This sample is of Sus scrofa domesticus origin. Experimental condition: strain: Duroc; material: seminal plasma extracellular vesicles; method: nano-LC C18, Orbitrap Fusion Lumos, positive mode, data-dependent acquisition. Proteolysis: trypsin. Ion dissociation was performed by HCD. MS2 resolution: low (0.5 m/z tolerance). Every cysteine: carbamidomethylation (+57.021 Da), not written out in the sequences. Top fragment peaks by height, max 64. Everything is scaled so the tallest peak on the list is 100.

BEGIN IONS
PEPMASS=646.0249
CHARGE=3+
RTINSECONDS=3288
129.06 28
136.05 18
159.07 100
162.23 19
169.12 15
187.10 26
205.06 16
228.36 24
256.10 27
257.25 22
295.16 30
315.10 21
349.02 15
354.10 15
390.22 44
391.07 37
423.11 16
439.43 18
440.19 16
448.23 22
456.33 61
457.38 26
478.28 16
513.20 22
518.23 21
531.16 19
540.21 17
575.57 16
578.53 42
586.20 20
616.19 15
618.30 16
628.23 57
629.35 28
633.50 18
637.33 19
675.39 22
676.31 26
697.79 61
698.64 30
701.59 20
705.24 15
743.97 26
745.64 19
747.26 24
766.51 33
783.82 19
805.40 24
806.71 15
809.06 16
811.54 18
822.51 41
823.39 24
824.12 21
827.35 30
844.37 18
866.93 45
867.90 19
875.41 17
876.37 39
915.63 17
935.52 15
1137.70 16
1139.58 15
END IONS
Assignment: SVQEVKKYFELEPLAR
Conf.: 0.99
Calculated mass: 1935.0466 Da | Mass error: +3.3 ppm | Share of listed intensity explained: 29% | Species: Sus scrofa | Precursor neutral mass: 1935.053 Da | Order not fixed by the main ion series: S1-V2, Y8-F9, E10-L11, P13-R16
Ion assignments:
456.33  y4
827.35  y7
1137.70  y9
633.50  y10²⁺
697.79  y11²⁺
747.26  y12²⁺
811.54  y13²⁺
875.41  y14²⁺
187.10  b2
315.10  b3
676.31  b11²⁺
169.12  b2-H2O
159.07  a2
136.05  imm(Y)
457.38  y4 isotope